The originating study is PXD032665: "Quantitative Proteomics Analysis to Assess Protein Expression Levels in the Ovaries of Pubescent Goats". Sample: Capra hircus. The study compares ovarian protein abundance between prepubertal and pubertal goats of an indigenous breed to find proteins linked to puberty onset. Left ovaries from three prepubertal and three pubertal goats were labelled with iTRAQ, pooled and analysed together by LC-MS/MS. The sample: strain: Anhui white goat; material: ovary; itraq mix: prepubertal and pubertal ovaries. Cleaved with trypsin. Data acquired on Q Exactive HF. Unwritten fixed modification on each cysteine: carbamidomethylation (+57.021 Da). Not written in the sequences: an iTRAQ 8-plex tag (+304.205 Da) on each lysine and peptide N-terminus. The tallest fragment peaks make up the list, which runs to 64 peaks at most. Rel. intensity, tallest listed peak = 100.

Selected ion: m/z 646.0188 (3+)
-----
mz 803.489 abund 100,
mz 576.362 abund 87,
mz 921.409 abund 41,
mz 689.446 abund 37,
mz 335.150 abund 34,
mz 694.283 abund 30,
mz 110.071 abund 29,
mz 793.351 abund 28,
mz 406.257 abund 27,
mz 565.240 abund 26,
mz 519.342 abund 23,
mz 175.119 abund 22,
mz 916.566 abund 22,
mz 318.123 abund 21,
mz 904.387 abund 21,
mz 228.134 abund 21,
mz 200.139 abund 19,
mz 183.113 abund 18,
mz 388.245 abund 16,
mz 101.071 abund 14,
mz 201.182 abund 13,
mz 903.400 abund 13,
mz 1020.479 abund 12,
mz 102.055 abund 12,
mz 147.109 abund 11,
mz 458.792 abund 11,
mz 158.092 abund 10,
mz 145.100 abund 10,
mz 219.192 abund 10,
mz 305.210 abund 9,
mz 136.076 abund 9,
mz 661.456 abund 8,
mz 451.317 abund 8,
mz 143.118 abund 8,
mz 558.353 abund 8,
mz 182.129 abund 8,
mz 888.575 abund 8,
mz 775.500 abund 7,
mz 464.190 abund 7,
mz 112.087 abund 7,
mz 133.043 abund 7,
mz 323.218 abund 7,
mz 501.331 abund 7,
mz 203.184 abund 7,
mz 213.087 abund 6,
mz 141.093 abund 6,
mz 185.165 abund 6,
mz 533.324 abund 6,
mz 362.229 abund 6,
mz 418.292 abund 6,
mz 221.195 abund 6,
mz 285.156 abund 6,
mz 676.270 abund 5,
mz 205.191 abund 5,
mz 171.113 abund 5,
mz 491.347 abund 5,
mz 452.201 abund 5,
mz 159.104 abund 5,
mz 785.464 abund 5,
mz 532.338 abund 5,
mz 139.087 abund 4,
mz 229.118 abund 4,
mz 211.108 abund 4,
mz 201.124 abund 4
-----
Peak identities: 175.119 [y1 +R]; 335.150 [y2 +C]; 464.190 [y3 +E]; 565.240 [y4 +T]; 694.283 [y5 +E]; 793.351 [y6 +V]; 921.409 [y7 +Q]; 1020.479 [y8 +V]; 406.257 [b1 +T]; 519.342 [b2 +L]; 576.362 [b3 +G]; 689.446 [b4 +I]; 803.489 [b5 +N]; 916.566 [b6 +L]; 158.092 [y1-17]; 318.123 [y2-17]; 676.270 [y5-18]; 903.400 [y7-18]; 904.387 [y7-17]; 452.201 [y7-18(2+)]; 501.331 [b2-18]; 558.353 [b3-18]; 491.347 [a2]; 661.456 [a4]; 775.500 [a5]; 888.575 [a6]; 143.118 [int LG-28]; 171.113 [int LG]; 200.139 [int IN-28]; 201.124 [int VE-28]; 211.108 [int VE-18]; 228.134 [int IN]; 229.118 [int VE]; 285.156 [int GIN]; 101.071 [Q immonium]; 102.055 [E immonium]; 112.087 [R-17 immonium]; 133.043 [C(cam) immonium]; 305.210 [tag ion]
Proposed sequence: TLGINLVQVETECR [99%]
Precursor mass error: -2.9 ppm; Matched intensity: 77%; Bond coverage: 13 of 13; Protein: Coiled-coil domain-containing protein 22 (CCDC22, A0A452DRZ6); Residues: 356-369; Observed mass: 1935.035 Da; Order not shown by the fragments: none